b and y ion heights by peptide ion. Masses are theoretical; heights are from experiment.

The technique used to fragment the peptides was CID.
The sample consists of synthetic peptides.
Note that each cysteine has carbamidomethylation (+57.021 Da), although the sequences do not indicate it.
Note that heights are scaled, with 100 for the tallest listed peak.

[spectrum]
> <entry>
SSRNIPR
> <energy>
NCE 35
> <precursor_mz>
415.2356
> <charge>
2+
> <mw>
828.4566
#m/z (Th);Height;label
175.119;42.0;y1
272.172;82.0;y2
279.653;3.0;b5^2+
328.180;18.0;b6^2+
331.172;18.0;b3
371.720;14.0;y6^2+
385.256;42.0;y3
445.215;27.0;b4
499.299;70.0;y4
558.299;100.0;b5
655.352;24.0;b6

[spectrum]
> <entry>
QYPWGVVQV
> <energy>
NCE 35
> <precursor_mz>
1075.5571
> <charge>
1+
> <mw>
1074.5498
#m/z (Th);Height;label
345.213;1.0;y3
501.303;2.0;y5
575.261;3.0;b4
632.283;1.0;b5
687.382;2.0;y6
731.351;26.0;b6
784.435;100.0;y7
830.420;34.0;b7
947.499;3.0;y8
958.478;29.0;b8

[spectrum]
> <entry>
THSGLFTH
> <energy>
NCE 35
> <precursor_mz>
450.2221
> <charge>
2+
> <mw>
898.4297
#m/z (Th);Height;label
156.077;17.0;y1
239.114;68.0;b2
257.124;6.0;y2
326.146;12.0;b3
372.687;2.0;b7^2+
383.167;2.0;b4
399.698;25.0;y7^2+
404.193;7.0;y3
496.251;4.0;b5
517.277;2.0;y4
574.298;24.0;y5
643.320;11.0;b6
661.330;100.0;y6
744.367;13.0;b7

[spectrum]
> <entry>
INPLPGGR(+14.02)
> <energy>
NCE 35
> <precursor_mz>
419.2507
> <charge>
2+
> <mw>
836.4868
#m/z (Th);Height;label
189.135;3.0;y1
200.619;2.0;y4^2+
228.134;44.0;b2
305.687;47.0;y6^2+
325.187;3.0;b3
362.709;5.0;y7^2+
400.230;21.0;y4
438.271;9.0;b4
610.367;100.0;y6
649.367;1.0;b7

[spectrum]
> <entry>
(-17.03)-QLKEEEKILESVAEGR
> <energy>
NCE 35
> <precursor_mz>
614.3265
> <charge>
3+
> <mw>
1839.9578
#m/z (Th);Height;label
175.119;1.0;y1
216.614;1.0;y4^2+
225.123;4.0;b2
232.140;23.0;y2
266.148;1.0;y5^2+
309.664;1.0;y6^2+
353.218;10.0;b3
361.183;15.0;y3
370.677;9.0;b6^2+
374.185;2.0;y7^2+
430.727;4.0;y8^2+
432.220;100.0;y4
434.724;4.0;b7^2+
482.261;46.0;b4
487.269;6.0;y9^2+
491.266;31.0;b8^2+
531.289;39.0;y5
547.808;35.0;b9^2+
551.317;18.0;y10^2+
618.321;13.0;y6
655.846;10.0;b11^2+
680.359;13.0;y12^2+
705.380;20.0;b12^2+
740.346;26.0;b6
744.881;28.0;y13^2+
747.363;93.0;y7
805.420;5.0;b14^2+
808.928;8.0;y14^2+
833.930;3.0;b15^2+
860.447;62.0;y8
865.470;1.0;y15^2+
868.441;30.0;b7
973.531;10.0;y9
981.525;19.0;b8
1094.609;5.0;b9
1223.652;3.0;b10